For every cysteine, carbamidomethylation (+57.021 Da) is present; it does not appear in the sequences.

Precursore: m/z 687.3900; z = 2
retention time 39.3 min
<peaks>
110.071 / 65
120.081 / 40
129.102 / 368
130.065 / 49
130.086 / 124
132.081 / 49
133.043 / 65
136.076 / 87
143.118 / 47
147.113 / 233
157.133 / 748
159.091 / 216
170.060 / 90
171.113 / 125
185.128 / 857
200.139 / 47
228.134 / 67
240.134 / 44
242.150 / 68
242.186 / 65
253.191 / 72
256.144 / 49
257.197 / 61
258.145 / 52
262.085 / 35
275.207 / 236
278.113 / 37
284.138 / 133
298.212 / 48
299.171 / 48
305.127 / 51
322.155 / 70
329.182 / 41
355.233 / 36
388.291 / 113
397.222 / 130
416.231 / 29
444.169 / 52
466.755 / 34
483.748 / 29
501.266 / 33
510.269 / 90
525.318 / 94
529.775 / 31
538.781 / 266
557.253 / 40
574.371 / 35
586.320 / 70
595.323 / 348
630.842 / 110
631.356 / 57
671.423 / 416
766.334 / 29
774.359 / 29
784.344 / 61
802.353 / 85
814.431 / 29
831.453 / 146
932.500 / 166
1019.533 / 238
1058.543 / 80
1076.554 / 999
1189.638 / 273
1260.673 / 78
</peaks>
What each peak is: y(1)-H2O 129.102, y(1)-NH3 130.086, immonium C(cam) 133.043, int. IG-CO 143.118, y(1) 147.113, a(2) 157.133, immonium W 159.091, int. IG 171.113, b(2) 185.128, int. IGS-H2O 240.134, int. AIG 242.150, int. LK 242.186, int. PW-CO 256.144, y(2)-H2O 257.197, int. IGS 258.145, int. TC 262.085, y(2) 275.207, int. PW 284.138, b(3) 298.212, int. AIGS 329.182, b(4) 355.233, y(3) 388.291, int. PWL 397.222, y(6)++ 416.231, int. CPW 444.169, y(7)++ 466.755, y(8)-H2O++ 501.266, y(8)++ 510.269, int. PWLK 525.318, y(9)-H2O++ 529.775, y(9)++ 538.781, int. CPWL 557.253, y(4) 574.371, y(10)-H2O++ 586.320, y(10)++ 595.323, y(11)++ 630.842, y(5) 671.423, y(6)-NH3 814.431, y(6) 831.453, y(7) 932.500, y(8) 1019.533, y(9)-H2O 1058.543, y(9) 1076.554, y(10) 1189.638, y(11) 1260.673
Potential peptides:
- LAIGSTCPWLKK (90%)
Modifications: only the fixed ones
Theoretical neutral mass: 1372.7537 Da
Cleavages seen: 11 of 11
Protein match: Protein AMBP (AMBP, P02760)
Position in protein: 47-58
Order taken from the database: none

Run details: The biological material was derived from Homo sapiens. Fragmentation type: HCD.